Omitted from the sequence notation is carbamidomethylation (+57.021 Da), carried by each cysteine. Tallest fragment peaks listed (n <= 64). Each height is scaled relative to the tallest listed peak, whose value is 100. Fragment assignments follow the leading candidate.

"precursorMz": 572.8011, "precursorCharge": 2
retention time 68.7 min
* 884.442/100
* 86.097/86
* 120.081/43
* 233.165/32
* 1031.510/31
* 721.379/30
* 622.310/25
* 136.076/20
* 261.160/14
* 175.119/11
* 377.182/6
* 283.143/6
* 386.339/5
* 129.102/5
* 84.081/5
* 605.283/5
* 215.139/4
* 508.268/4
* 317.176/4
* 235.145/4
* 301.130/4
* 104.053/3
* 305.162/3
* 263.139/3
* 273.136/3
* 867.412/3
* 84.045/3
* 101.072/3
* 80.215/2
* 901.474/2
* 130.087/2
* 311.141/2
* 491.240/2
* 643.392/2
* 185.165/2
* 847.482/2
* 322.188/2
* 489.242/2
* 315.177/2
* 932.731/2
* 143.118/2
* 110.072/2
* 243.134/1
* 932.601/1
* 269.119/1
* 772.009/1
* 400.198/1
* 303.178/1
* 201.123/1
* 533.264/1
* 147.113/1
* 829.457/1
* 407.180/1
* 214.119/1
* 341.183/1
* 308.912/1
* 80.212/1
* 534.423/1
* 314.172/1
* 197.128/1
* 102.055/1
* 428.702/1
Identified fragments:
| m/z | ion |
|---|---|
| 175.12 | y1+ |
| 322.19 | y2+ |
| 508.27 | y3+ |
| 622.31 | y4+ |
| 721.38 | y5+ |
| 884.44 | y6+ |
| 1031.51 | y7+ |
| 261.16 | b2+ |
| 305.16 | y2-NH3+ |
| 491.24 | y3-NH3+ |
| 605.28 | y4-NH3+ |
| 867.41 | y6-NH3+ |
| 233.17 | a2+ |
| 214.12 | int. VN |
| 235.15 | int. YV-CO |
| 263.14 | int. YV |
| 273.14 | int. NW-CO |
| 283.14 | int. FY-CO |
| 301.13 | int. NW |
| 311.14 | int. FY |
| 377.18 | int. YVN |
| 400.20 | int. VNW |
| 86.10 | imm(L/I) |
| 120.08 | imm(F) |
| 136.08 | imm(Y) |
Matches:
#1 IFYVNWFR, confident
Molecular formula: C59H77N13O11
Monoisotopic mass: 1143.5866 Da
Error: +1.0 ppm
Matched intensity: 86%
Bonds covered: 7 of 7
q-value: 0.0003
Order not fixed by the main ion series: none

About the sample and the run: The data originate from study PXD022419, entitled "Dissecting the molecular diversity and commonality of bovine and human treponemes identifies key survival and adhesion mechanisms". Sample conditions: organism: Treponema phagedenis; material: cell pellet. Enzyme used for proteolysis: trypsin. Which instrument? Q Exactive.